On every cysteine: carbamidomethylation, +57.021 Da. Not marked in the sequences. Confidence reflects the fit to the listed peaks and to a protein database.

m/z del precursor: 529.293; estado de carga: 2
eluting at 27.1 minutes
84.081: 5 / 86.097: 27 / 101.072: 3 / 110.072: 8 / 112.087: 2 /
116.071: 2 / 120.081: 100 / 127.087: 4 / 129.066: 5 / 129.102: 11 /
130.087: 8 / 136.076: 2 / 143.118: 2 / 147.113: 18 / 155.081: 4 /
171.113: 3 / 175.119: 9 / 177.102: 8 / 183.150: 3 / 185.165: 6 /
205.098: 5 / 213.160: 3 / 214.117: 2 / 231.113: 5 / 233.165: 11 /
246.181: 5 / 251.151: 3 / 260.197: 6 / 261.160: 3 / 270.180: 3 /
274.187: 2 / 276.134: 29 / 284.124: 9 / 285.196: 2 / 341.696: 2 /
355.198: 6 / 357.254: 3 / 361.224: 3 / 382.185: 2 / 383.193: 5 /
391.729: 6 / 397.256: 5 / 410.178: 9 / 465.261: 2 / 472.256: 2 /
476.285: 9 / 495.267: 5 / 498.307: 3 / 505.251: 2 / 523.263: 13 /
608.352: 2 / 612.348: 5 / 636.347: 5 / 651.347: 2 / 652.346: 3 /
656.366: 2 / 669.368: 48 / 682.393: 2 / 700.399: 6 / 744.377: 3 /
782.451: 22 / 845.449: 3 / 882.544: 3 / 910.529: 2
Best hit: AGFLGNTHIK, near certain
Calculated monoisotopic mass: 1056.5716 Da
Explained intensity: 71%
Bond coverage: 8 of 9
Protein: Aminotransferase (FRAAL0507, Q0RTB9)
Position in protein: 215-224
Neutral mass: 1056.571 Da
Ions assigned:
84.081: 5 (imm. K-NH3) / 86.097: 27 (imm. L/I) / 101.072: 3 (a2) / 110.072: 8 (imm. H) / 112.087: 2 (n/a) /
116.071: 2 (n/a) / 120.081: 100 (imm. F) / 127.087: 4 (n/a) / 129.066: 5 (b2) / 129.102: 11 (y1-H2O) /
130.087: 8 (y1-NH3) / 136.076: 2 (n/a) / 143.118: 2 (internal LG-CO) / 147.113: 18 (y1) / 155.081: 4 (n/a) /
171.113: 3 (internal LG) / 175.119: 9 (n/a) / 177.102: 8 (internal GF-CO) / 183.150: 3 (n/a) / 185.165: 6 (n/a) /
205.098: 5 (internal GF) / 213.160: 3 (n/a) / 214.117: 2 (n/a) / 231.113: 5 (n/a) / 233.165: 11 (internal FL-CO) /
246.181: 5 (n/a) / 251.151: 3 (internal HI) / 260.197: 6 (y2) / 261.160: 3 (internal FL) / 270.180: 3 (n/a) /
274.187: 2 (n/a) / 276.134: 29 (b3) / 284.124: 9 (n/a) / 285.196: 2 (n/a) / 341.696: 2 (n/a) /
355.198: 6 (n/a) / 357.254: 3 (n/a) / 361.224: 3 (n/a) / 382.185: 2 (n/a) / 383.193: 5 (n/a) /
391.729: 6 (y7^2+) / 397.256: 5 (y3) / 410.178: 9 (internal GNTH) / 465.261: 2 (y8^2+) / 472.256: 2 (n/a) /
476.285: 9 (n/a) / 495.267: 5 (n/a) / 498.307: 3 (y4) / 505.251: 2 (n/a) / 523.263: 13 (n/a) /
608.352: 2 (n/a) / 612.348: 5 (y5) / 636.347: 5 (n/a) / 651.347: 2 (n/a) / 652.346: 3 (y6-NH3) /
656.366: 2 (n/a) / 669.368: 48 (y6) / 682.393: 2 (n/a) / 700.399: 6 (n/a) / 744.377: 3 (n/a) /
782.451: 22 (y7) / 845.449: 3 (n/a) / 882.544: 3 (n/a) / 910.529: 2 (n/a)

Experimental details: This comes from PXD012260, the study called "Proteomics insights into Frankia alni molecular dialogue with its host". Sample from Frankia alni ACN14a. The sample: strain: ACN14a. Cleaved with trypsin. Instrument: Q Exactive.